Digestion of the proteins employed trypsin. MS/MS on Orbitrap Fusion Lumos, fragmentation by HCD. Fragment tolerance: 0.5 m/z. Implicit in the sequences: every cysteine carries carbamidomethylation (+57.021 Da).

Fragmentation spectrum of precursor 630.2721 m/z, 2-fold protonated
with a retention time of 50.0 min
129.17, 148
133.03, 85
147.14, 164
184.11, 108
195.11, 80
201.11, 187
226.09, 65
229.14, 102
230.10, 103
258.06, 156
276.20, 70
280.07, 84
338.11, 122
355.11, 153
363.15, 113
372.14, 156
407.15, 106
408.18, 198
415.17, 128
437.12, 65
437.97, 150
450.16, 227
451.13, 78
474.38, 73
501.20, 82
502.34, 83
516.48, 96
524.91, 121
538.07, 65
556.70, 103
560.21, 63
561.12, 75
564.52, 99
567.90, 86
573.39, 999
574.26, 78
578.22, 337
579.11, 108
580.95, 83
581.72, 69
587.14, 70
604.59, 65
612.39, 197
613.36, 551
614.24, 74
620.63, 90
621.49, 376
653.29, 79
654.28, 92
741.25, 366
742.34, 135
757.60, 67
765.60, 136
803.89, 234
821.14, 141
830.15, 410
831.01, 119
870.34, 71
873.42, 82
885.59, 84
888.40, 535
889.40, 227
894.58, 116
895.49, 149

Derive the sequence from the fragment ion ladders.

The precursor has m/z 630.2721 and charge 2+, which gives a neutral mass of 1258.530 Da.

y series, C-terminal end first, starting from the mass of water plus a proton (19.018):
y1 147.14: +128.12 = K/Q
y2 276.20: +129.06 = E
y3 363.15: +86.95 = S
y4 450.16: +87.01 = S
y5 578.22: +128.06 = K/Q
y6 741.25: +163.03 = Y
y7 888.40: +147.15 = F
From the last y ion to the whole peptide (MH+): 371.14 = a stretch of undetermined residues

Putting the steps together: {371.14}FY(K/Q)SSE(K/Q). This is not a full sequence.

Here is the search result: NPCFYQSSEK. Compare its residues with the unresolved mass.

Gap 371.14 -> NPC[Carbamidomethyl] (371.126)
The whole peptide comes to 1258.529 Da, against 1258.530 measured.

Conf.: confident
Explained peaks: 129.17: y1-H2O, 147.14: y1, 184.11: a2, 195.11: b2-NH3, 276.20: y2, 355.11: b3-NH3, 363.15: y3, 372.14: b3, 450.16: y4, 451.13: y4 13C, 501.20: b4-H2O, 524.91: y8++, 560.21: y5-H2O, 573.39: y9++, 578.22: y5, 579.11: y5 13C, 621.49: p-H2O++, 654.28: a5, 741.25: y6, 742.34: y6 13C, 870.34: y7-H2O, 888.40: y7, 889.40: y7 13C